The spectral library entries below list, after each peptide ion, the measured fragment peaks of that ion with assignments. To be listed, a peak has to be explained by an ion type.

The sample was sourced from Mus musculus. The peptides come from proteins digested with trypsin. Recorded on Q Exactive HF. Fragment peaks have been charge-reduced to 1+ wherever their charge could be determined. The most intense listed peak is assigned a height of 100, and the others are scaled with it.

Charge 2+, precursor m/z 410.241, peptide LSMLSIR
158.0926[4%] y1-NH3
173.1286[23%] a2
175.1191[20%] y1
191.0846[2%] int SM-CO
201.1235[20%] b2
219.0798[5%] int SM
271.1764[4%] y2-NH3
288.2033[4%] y2
314.1532[7%] b3-H2O
332.1635[4%] b3
358.2085[4%] y3-NH3
375.2351[26%] y3
471.2924[1%] y4-NH3
488.3195[47%] y4
619.3596[82%] y5
688.3806[9%] y6-H2O
706.3917[100%] y6
Match confidence: high
Alternatives: LSMLSLR, very low

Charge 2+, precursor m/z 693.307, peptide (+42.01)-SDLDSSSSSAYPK
201.1235[32%] int DL-CO
226.1554[11%] y2-H2O
227.0664[62%] b2-H2O
229.1190[9%] int DL
235.1092[6%] int AY
244.1657[100%] y2
330.1659[13%] a3
344.1454[13%] int DLD
358.1605[11%] b3
407.2292[16%] y3
473.1922[17%] b4
565.2966[8%] y5
739.3640[10%] y7
913.4262[63%] y9
1028.4572[92%] y10
Match confidence: very high

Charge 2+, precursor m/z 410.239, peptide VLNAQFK
147.1128[22%] y1
185.1650[72%] a2
213.1598[13%] b2
294.1812[33%] y2
314.1457[15%] int NAQ
405.2127[14%] y3-NH3
422.2397[6%] y3
590.2929[14%] y5-NH3
607.3206[100%] y5
720.4050[44%] y6
Match confidence: high

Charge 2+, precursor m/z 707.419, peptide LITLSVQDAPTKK
147.1129[19%] y1
199.1808[80%] a2
227.1755[22%] b2
327.2018[10%] int PTK
328.2240[16%] b3
473.3093[53%] y4
544.3489[25%] y5
659.3727[20%] y6
787.4337[48%] y7
973.5280[100%] y9
1187.6674[78%] y11
Match confidence: very high

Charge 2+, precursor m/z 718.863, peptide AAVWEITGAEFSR
143.0812[6%] b2
159.0913[41%] Imm-W
175.1186[5%] y1
197.1281[8%] int IT-H2O
215.1386[2%] int IT
242.1496[14%] b3
258.1596[5%] int VW-CO
262.1501[2%] y2
286.1543[11%] int VW
288.1340[5%] int WE-CO
316.1286[25%] int WE
400.2343[1%] a4
409.2180[9%] y3
415.1961[6%] int VWE
428.2291[10%] b4
486.2326[2%] int AVWE
529.2778[3%] a5
538.2610[6%] y4
557.2707[16%] b5
609.2993[6%] y5
666.3193[45%] y6
670.3526[1%] b6
749.3567[1%] y7-H2O
767.3665[100%] y7
880.4502[77%] y8
991.4865[7%] y9-H2O
1009.4932[74%] y9
1178.5472[6%] y10-NH3
1195.5721[62%] y10
1294.6447[1%] y11
Match confidence: very high

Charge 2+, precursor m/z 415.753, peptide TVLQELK
147.1130[7%] y1
173.1287[100%] a2
183.1130[1%] b2-H2O
185.1651[2%] int VL-CO
201.1236[22%] b2
213.1596[1%] int VL
242.1501[8%] int LQ
242.1865[1%] y2-H2O
258.1088[1%] int QE
260.1969[7%] y2
371.1928[24%] int LQE
371.2283[7%] y3-H2O
389.2402[6%] y3
484.2764[2%] int LQEL
499.2880[3%] y4-H2O
500.2699[6%] y4-NH3
517.2990[8%] y4
630.3813[89%] y5
729.4537[5%] y6
Match confidence: high
Alternatives: TVLQEIK, very low